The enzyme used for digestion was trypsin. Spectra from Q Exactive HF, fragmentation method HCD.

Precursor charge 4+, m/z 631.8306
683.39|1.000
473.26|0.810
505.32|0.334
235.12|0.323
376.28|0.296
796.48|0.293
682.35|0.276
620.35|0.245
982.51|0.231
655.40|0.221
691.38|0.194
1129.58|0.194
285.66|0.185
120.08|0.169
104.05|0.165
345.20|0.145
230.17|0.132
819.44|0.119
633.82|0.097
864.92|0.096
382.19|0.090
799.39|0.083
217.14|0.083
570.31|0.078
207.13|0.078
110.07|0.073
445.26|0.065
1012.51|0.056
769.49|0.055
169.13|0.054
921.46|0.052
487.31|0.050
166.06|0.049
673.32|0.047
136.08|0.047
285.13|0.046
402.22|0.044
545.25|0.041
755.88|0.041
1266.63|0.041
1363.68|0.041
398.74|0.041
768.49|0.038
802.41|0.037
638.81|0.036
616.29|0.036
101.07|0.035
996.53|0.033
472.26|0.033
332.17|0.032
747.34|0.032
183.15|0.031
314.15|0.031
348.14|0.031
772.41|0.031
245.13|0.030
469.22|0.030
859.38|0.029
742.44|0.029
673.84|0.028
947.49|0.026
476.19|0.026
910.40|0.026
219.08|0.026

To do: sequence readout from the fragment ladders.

Precursor m/z 631.8306, charge 4+, neutral mass 2523.293 Da.

The y series is read from the C-terminus and starts from water plus a proton (19.018):
y1 376.28: +357.26 = K(+229.16)
y2 505.32: +129.04 = E
y3 620.35: +115.03 = D
y4 691.38: +71.03 = A
y5 819.44: +128.06 = Q
y6 982.51: +163.07 = Y
y7 1129.58: +147.07 = F
y8 1266.63: +137.05 = H
y9 1363.68: +97.05 = P
End of the y ladder to MH+: 1160.62 = an unassigned stretch

b series, N-terminal end first, starting from the mass of a proton (1.007):
b1 345.20: +344.19 = possibly D, after taking off the terminal +229.16
b2 402.22: +57.02 = G
b3 473.26: +71.04 = A
b4 570.31: +97.05 = P
b5 683.39: +113.08 = L/I
b6 796.48: +113.09 = L/I

The complement of y 1363.68 lies 365.15 from b 796.48: an unassigned stretch

These steps get as far as [344.19]GAPLL[365.15]PHFYQADEK(tmt), leaving the gaps open. I and L are not distinguished.

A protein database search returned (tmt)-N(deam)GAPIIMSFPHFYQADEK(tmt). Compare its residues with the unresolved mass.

344.19 Da is (tmt)-N(deam), whose residues add up to 344.190.
365.15 Da is MSF, whose residues add up to 365.141.
The peptide's calculated mass is 2523.287 Da.

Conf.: very high, 99%
Peak annotations: imm(Q) (101.07), imm(M) (104.05), imm(H) (110.07), imm(F) (120.08), imm(Y) (136.08), int IM-CO (217.14), int MS (219.08), whole tag (230.17), int PH (235.12), int IM (245.13), int HF (285.13), int IMS-H2O (314.15), int IMS (332.17), b(1) (345.20), y(1) (376.28), int FPH (382.19), b(2) (402.22), a(3) (445.26), b(3) (473.26), y(2)-H2O (487.31), y(2) (505.32), int PHFY (545.25), b(4) (570.31), y(3) (620.35), y(8)^2 (633.82), a(5) (655.40), y(9)-NH3^2 (673.84), y(9)^2 (682.35), b(5) (683.39), y(4) (691.38), y(10)^2 (755.88), a(6) (768.49), b(6) (796.48), y(11)^2 (799.39), y(5)-NH3 (802.41), y(5) (819.44), y(12)^2 (864.92), y(13)^2 (921.46), y(6) (982.51), b(8)-H2O (996.53), y(7) (1129.58), y(8) (1266.63), y(9) (1363.68)